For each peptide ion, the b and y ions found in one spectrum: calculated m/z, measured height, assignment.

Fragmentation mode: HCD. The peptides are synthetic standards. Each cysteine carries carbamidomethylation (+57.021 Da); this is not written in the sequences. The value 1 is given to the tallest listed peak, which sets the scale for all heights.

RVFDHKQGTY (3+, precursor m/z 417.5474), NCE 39
182.0812;0.68 (y1)
202.1263;0.04 (b3(2+))
256.1768;0.14 (b2)
283.1288;0.13 (y2)
328.1692;0.11 (b5(2+))
392.2166;0.22 (b6(2+))
403.2452;0.13 (b3)
456.2459;0.13 (b7(2+))
484.7567;0.06 (b8(2+))
518.2722;1.00 (b4)
596.3038;0.06 (y5)
655.3311;0.31 (b5)
783.4260;0.06 (b6)

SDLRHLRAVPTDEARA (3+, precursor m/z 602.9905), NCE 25
317.1932;0.82 (y3)
380.1852;0.15 (y7(2+))
439.7514;0.17 (b7(2+))
446.2358;0.56 (y4)
475.2700;0.04 (b8(2+))
524.8041;0.10 (b9(2+))
668.3600;0.18 (y12(2+))
681.3679;1.00 (b12(2+))
745.8892;0.93 (b13(2+))
759.3632;0.29 (y7)
781.4077;0.10 (b14(2+))

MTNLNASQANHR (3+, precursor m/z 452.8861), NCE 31
175.1190;0.24 (y1)
233.0954;0.26 (b2)
249.1326;0.04 (y4(2+))
312.1779;0.19 (y2)
347.1384;0.13 (b3)
356.6779;0.14 (y6(2+))
392.1964;0.17 (y7(2+))
426.2208;0.33 (y3)
449.2179;0.43 (y8(2+))
460.2224;0.04 (b4)
497.2579;0.79 (y4)
505.7599;0.28 (y9(2+))
562.7814;0.22 (y10(2+))
574.2654;0.06 (b5)
613.3052;0.27 (y11(2+))
625.3165;0.51 (y5)
645.3025;0.04 (b6)
712.3485;1.00 (y6)
783.3856;0.66 (y7)
897.4285;0.95 (y8)
1010.5126;0.14 (y9)

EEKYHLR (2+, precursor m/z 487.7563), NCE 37
175.1190;0.51 (y1)
288.2030;0.37 (y2)
294.6663;0.06 (y4(2+))
358.7137;0.19 (y5(2+))
425.2619;0.89 (y3)
550.2507;0.02 (b4)
588.3253;1.00 (y4)
716.4202;0.34 (y5)
845.4628;0.07 (y6)

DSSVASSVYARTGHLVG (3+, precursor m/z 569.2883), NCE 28
175.1077;0.07 (y2)
203.0663;0.23 (b2)
288.1918;0.03 (y3)
290.0983;0.14 (b3)
389.1667;0.06 (b4)
425.2507;0.03 (y4)
460.2038;0.05 (b5)
482.2722;0.02 (y5)
487.2643;0.06 (y9(2+))
580.3146;0.13 (y11(2+))
583.3198;0.03 (y6)
623.8306;0.48 (y12(2+))
659.3491;1.00 (y13(2+))
708.8834;0.23 (y14(2+))
739.4210;0.06 (y7)
752.3994;0.20 (y15(2+))
795.9153;0.02 (y16(2+))
810.4581;0.13 (y8)
973.5214;0.22 (y9)
1072.5898;0.06 (y10)
1159.6218;0.05 (y11)
1246.6538;0.02 (y12)
1317.6909;0.02 (y13)